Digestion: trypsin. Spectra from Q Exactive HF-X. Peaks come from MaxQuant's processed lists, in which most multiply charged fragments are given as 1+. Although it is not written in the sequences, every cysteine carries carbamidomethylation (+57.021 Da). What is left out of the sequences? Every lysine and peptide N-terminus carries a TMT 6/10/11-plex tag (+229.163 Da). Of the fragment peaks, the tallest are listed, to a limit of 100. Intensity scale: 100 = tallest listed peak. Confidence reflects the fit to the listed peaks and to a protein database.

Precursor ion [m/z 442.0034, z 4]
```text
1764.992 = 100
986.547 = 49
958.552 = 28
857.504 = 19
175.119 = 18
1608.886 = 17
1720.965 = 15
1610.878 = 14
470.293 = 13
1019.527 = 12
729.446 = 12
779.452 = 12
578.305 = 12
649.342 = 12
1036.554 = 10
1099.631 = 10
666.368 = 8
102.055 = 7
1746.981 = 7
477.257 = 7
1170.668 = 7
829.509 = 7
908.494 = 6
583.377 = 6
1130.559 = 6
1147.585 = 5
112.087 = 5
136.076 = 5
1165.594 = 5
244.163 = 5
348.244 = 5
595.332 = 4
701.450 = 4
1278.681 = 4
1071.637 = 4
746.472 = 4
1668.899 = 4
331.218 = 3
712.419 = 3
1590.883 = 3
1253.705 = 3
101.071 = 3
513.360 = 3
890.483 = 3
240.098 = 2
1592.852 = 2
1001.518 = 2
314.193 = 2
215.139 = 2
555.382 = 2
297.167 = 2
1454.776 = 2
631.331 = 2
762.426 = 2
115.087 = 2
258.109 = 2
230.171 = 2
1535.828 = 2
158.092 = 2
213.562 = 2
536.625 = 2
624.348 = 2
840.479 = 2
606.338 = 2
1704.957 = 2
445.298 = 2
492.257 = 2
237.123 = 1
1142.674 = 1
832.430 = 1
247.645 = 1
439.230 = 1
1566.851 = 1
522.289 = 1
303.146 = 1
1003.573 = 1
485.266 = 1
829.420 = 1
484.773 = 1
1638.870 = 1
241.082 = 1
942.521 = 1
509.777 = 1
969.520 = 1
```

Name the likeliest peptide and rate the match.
{"TRLEQEIATYRR": "high"}

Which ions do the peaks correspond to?
175.119 → y1
247.645 → y3^2
595.332 → y4
666.368 → y5
779.452 → y6
908.494 → y7
1036.554 → y8
1165.594 → y9
1278.681 → y10
331.218 → b1
244.163 → b2^2
729.446 → b4
857.504 → b5
986.547 → b6
1099.631 → b7
1170.668 → b8
1590.883 → b11
158.092 → y1-NH3
314.193 → y2-NH3
477.257 → y3-NH3
578.305 → y4-NH3
649.342 → y5-NH3
762.426 → y6-NH3
890.483 → y7-H2O
1019.527 → y8-NH3
509.777 → y8-H2O^2
1147.585 → y9-H2O
631.331 → y10-NH3^2
470.293 → b2-NH3
583.377 → b3-NH3
712.419 → b4-NH3
840.479 → b5-NH3
969.520 → b6-NH3
484.773 → b6-H2O^2
485.266 → b6-NH3^2
1253.705 → b9-H2O
701.450 → a4
829.509 → a5
958.552 → a6
1071.637 → a7
1142.674 → a8
1764.992 → p
240.098 → int(EQ-H2O)
258.109 → int(EQ)
492.257 → int(ATYR)
101.071 → imm(Q)
102.055 → imm(E)
112.087 → imm(R-NH3)
136.076 → imm(Y)
230.171 → cleaved tag

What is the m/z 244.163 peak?
That peak, m/z 244.163, is b2^2: the first 2 residues (TR), charge 2+.

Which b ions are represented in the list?
b1, b2, b4, b5, b6, b7, b8 and b11.

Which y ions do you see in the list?
y1, y3, y4, y5, y6, y7, y8, y9 and y10.

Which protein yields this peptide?
Keratin, type I cytoskeletal 20 (KRT20, P35900), residues 361 to 372 (not unique: other genes encoding it, 3).